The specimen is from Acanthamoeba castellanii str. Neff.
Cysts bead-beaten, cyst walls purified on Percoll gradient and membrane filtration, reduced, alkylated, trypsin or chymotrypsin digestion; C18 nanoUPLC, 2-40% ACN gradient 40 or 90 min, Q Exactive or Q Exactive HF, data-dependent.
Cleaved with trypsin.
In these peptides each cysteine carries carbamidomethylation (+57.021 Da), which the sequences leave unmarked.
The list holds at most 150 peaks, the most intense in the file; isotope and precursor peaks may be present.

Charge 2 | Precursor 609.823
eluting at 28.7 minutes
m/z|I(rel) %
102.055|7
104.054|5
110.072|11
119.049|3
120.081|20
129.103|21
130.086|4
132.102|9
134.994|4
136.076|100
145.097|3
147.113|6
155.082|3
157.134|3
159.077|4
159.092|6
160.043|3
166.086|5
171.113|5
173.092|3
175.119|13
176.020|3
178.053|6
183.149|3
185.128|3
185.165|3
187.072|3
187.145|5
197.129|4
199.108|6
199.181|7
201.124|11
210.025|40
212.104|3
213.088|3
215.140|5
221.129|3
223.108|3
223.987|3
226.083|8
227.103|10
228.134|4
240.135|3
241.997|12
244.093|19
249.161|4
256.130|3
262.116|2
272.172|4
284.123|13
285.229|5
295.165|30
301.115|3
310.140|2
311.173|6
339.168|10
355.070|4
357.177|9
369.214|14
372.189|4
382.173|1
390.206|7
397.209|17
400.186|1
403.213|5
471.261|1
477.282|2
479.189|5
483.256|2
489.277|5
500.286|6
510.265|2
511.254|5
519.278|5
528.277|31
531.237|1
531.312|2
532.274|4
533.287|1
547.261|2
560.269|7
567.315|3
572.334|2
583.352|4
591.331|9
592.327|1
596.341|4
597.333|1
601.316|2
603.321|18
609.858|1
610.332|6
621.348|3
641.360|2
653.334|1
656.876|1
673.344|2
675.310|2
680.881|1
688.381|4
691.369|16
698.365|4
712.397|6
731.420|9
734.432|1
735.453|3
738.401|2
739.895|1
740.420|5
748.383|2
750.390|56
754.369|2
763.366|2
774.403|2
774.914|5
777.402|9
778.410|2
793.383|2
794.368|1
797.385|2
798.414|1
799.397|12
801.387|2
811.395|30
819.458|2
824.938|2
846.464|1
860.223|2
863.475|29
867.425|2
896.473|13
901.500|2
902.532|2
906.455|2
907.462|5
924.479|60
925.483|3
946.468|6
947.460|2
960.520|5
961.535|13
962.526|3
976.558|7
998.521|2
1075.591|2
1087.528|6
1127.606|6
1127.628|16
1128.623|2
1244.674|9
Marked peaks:
102.055 → imm. E
132.102 → y1
136.076 → imm. Y
256.130 → b5-NH3(2+)
284.123 → int(PEG)
295.165 → y2
301.115 → int(NEG)
372.189 → b3
397.209 → int(PEGL)
400.186 → int(NEGV)
500.286 → a5
510.265 → b5-H2O
511.254 → b5-NH3
528.277 → b5
560.269 → int(PEGLY)
691.369 → y6
754.369 → b7
793.383 → b8-H2O
794.368 → b8-NH3
811.395 → b8
924.479 → b9
925.483 → b9 isotope
Peptide: KNEGVPEGLYL
How sure: 0.99
Modifications: none; Molecular formula: C55H87N13O18; Monoisotopic mass: 1217.6292 Da; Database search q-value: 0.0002; Source protein: 26S proteasome AAAATPase subunit RPT2a, putative (ACA1_365720, L8GLT4); Protein's organism: Acanthamoeba castellanii; Precursor neutral mass: 1217.631 Da; Residues whose order the peaks leave open: K1-E3, G4-V5, P6-E7